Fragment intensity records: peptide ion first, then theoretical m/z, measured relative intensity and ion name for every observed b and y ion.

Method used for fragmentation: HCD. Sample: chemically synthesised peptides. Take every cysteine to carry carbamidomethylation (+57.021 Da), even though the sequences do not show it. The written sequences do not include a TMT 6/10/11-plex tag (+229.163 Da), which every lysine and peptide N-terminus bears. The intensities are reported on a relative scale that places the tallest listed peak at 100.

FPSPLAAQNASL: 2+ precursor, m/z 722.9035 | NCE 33
132.102 : 6 [y1]
219.134 : 18 [y2]
290.171 : 3 [y3]
377.239 : 37 [b1]
404.214 : 3 [y4]
474.291 : 3 [b2]
532.273 : 3 [y5]
561.323 : 40 [b3]
603.310 : 2 [y6]
771.460 : 75 [b5]
842.497 : 100 [b6]
913.534 : 74 [b7]
1041.593 : 37 [b8]
1155.636 : 9 [b9]
1226.673 : 3 [b10]

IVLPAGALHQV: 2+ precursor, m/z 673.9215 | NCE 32
246.145 : 13 [y2]
343.254 : 18 [b1]
383.204 : 55 [y3]
442.323 : 20 [b2]
496.288 : 7 [y4]
551.353 : 68 [b9 2+]
555.407 : 50 [b3]
567.325 : 1 [y5]
615.382 : 90 [b10 2+]
695.383 : 1 [y7]
723.497 : 7 [b5]
780.518 : 16 [b6]
792.436 : 11 [y8]
851.555 : 65 [b7]
905.520 : 4 [y9]
964.639 : 100 [b8]
1004.589 : 4 [y10]
1101.698 : 9 [b9]

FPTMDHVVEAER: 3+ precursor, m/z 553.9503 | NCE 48
175.119 : 71 [y1]
304.162 : 4 [y2]
375.199 : 29 [y3]
377.239 : 100 [b1]
474.291 : 7 [b2]
479.736 : 6 [b6 2+]
504.241 : 11 [y4]
575.339 : 26 [b3]
603.310 : 33 [y5]
702.378 : 18 [y6]
706.380 : 7 [b4]
821.406 : 34 [b5]
839.437 : 4 [y7]

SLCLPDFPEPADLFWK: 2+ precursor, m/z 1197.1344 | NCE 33
317.202 : 21 [b1]
376.276 : 38 [y1]
430.286 : 24 [b2]
562.355 : 41 [y2]
590.317 : 95 [b3]
666.363 : 3 [y9 2+]
703.401 : 100 [b4]
709.423 : 24 [y3]
739.898 : 2 [y10 2+]
800.454 : 3 [b5]
822.508 : 42 [y4]
845.938 : 5 [y12 2+]
902.480 : 2 [y13 2+]
915.481 : 82 [b6]
937.534 : 8 [y5]
1062.549 : 35 [b7]
1105.624 : 44 [y7]
1234.667 : 4 [y8]
1288.645 : 17 [b9]
1331.720 : 40 [y9]
1478.788 : 26 [y10]
1571.761 : 7 [b12]
1690.868 : 26 [y12]
1803.952 : 3 [y13]

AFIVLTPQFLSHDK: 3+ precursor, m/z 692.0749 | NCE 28
314.684 : 33 [y3 2+]
491.303 : 33 [y2]
600.832 : 100 [y8 2+]
628.362 : 33 [y3]
715.394 : 67 [y4]
874.560 : 67 [b6]

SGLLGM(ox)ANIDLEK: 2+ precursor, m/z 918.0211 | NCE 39
317.202 : 29 [b1]
374.224 : 57 [b2]
376.276 : 89 [y1]
487.308 : 100 [b3]
505.318 : 35 [y2]
600.392 : 51 [b4]
618.402 : 75 [y3]
657.413 : 36 [b5]
733.429 : 27 [y4]
804.449 : 5 [b6]
846.513 : 10 [y5]
875.486 : 2 [b7]
960.556 : 10 [y6]
989.529 : 2 [b8]
1031.593 : 11 [y7]
1102.613 : 1 [b9]
1217.640 : 4 [b10]
1235.650 : 1 [y9]

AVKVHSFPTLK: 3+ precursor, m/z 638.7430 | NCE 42
301.207 : 40 [b1]
344.234 : 5 [y4 2+]
376.276 : 85 [y1]
379.270 : 53 [b3 2+]
400.276 : 36 [b2]
428.805 : 39 [b4 2+]
489.360 : 41 [y2]
497.334 : 69 [b5 2+]
540.850 : 46 [b6 2+]
590.407 : 26 [y3]
614.384 : 14 [b7 2+]
662.911 : 3 [b8 2+]
687.460 : 100 [y4]
713.435 : 4 [b9 2+]
757.534 : 21 [b3]
757.977 : 2 [y9 2+]
769.977 : 1 [b10 2+]
834.529 : 21 [y5]
856.602 : 9 [b4]
921.561 : 16 [y6]
993.661 : 4 [b5]
1058.620 : 8 [y7]
1080.693 : 4 [b6]
1157.688 : 4 [y8]
1227.761 : 2 [b7]

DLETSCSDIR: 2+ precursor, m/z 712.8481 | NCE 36
175.119 : 15 [y1]
288.203 : 100 [y2]
345.197 : 15 [b1]
458.281 : 6 [b2]
587.324 : 13 [b3]
688.371 : 8 [b4]
737.325 : 2 [y6]
775.404 : 6 [b5]
838.372 : 7 [y7]
935.434 : 3 [b6]
967.415 : 4 [y8]
1022.466 : 2 [b7]
1080.499 : 10 [y9]
1137.493 : 48 [b8]
1250.577 : 3 [b9]

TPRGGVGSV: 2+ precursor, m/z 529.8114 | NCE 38
118.086 : 40 [y1]
205.118 : 62 [y2]
262.140 : 25 [y3]
321.200 : 14 [b4 2+]
331.218 : 74 [b1]
349.711 : 18 [b5 2+]
399.245 : 10 [b6 2+]
427.756 : 27 [b7 2+]
471.272 : 82 [b8 2+]
475.251 : 3 [y6]
584.372 : 4 [b3]
728.405 : 100 [y8]
797.483 : 4 [b6]
854.505 : 8 [b7]
941.537 : 4 [b8]

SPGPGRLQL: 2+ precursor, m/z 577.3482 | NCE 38
132.102 : 3 [y1]
260.160 : 7 [y2]
317.202 : 100 [b1]
342.214 : 2 [y6 2+]
373.245 : 1 [y3]
391.230 : 32 [b6 2+]
414.255 : 1 [b2]
419.251 : 7 [y8 2+]
447.772 : 5 [b7 2+]
471.276 : 30 [b3]
511.801 : 20 [b8 2+]
529.346 : 1 [y4]
586.367 : 1 [y5]
625.351 : 6 [b5]
683.420 : 5 [y6]
740.441 : 6 [y7]
837.494 : 52 [y8]

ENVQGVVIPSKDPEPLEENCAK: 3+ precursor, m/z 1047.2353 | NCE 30
359.213 : 9 [b1]
376.276 : 6 [y1]
447.313 : 6 [y2]
473.256 : 9 [b2]
572.324 : 12 [b3]
607.344 : 3 [y3]
700.383 : 12 [b4]
721.386 : 6 [y4]
757.404 : 12 [b5]
805.488 : 6 [b11 2+]
850.429 : 6 [y5]
856.473 : 19 [b6]
863.001 : 100 [b12 2+]
955.541 : 25 [b7]
976.049 : 19 [b14 2+]
979.472 : 6 [y6]
1036.540 : 31 [y14 2+]
1068.625 : 31 [b8]
1093.082 : 9 [y15 2+]
1142.617 : 6 [y16 2+]
1189.608 : 28 [y8]
1220.661 : 6 [y18 2+]
1415.704 : 59 [y10]
1530.731 : 3 [y11]
1724.995 : 3 [b12]

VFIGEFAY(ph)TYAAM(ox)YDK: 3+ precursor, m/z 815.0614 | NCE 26
376.276 : 56 [y1]
401.204 : 24 [y4 2+]
436.723 : 27 [y5 2+]
472.241 : 12 [y6 2+]
491.303 : 64 [y2]
553.773 : 15 [y7 2+]
589.391 : 11 [b3]
654.366 : 100 [y3]
775.455 : 33 [b5]
801.401 : 54 [y4]
872.439 : 83 [y5]
922.524 : 39 [b6]
943.476 : 44 [y6]
993.561 : 35 [b7]
1106.539 : 12 [y7]
1236.590 : 19 [b8]
1337.638 : 19 [b9]
1571.739 : 13 [b11]

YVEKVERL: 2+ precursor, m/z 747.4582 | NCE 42
288.203 : 63 [y2]
393.234 : 100 [b1]
489.805 : 20 [b4 2+]
492.302 : 36 [b2]
539.339 : 14 [b5 2+]
603.860 : 12 [b6 2+]
621.345 : 51 [b3]
681.911 : 12 [b7 2+]
873.572 : 27 [y5]
1002.615 : 15 [y6]
1101.683 : 17 [y7]

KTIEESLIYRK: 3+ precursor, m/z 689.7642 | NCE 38
294.218 : 7 [b1 2+]
344.742 : 21 [b2 2+]
348.224 : 7 [y3 2+]
376.276 : 90 [y1]
401.284 : 17 [b3 2+]
404.766 : 7 [y4 2+]
461.308 : 7 [y5 2+]
465.805 : 34 [b4 2+]
504.824 : 100 [y6 2+]
530.326 : 48 [b5 2+]
532.377 : 7 [y2]
569.345 : 69 [y7 2+]
573.842 : 79 [b6 2+]
587.428 : 24 [b1]
630.384 : 66 [b7 2+]
633.866 : 3 [y8 2+]
686.926 : 38 [b8 2+]
688.476 : 17 [b2]
695.440 : 14 [y3]
740.932 : 21 [y10 2+]
768.458 : 10 [b9 2+]
801.560 : 7 [b3]
808.524 : 7 [y4]
846.508 : 24 [b10 2+]
921.608 : 7 [y5]
930.602 : 24 [b4]
1008.640 : 7 [y6]
1059.645 : 21 [b5]
1137.683 : 10 [y7]
1146.677 : 10 [b6]
1259.761 : 10 [b7]
1266.725 : 3 [y8]
1379.810 : 7 [y9]
1480.857 : 10 [y10]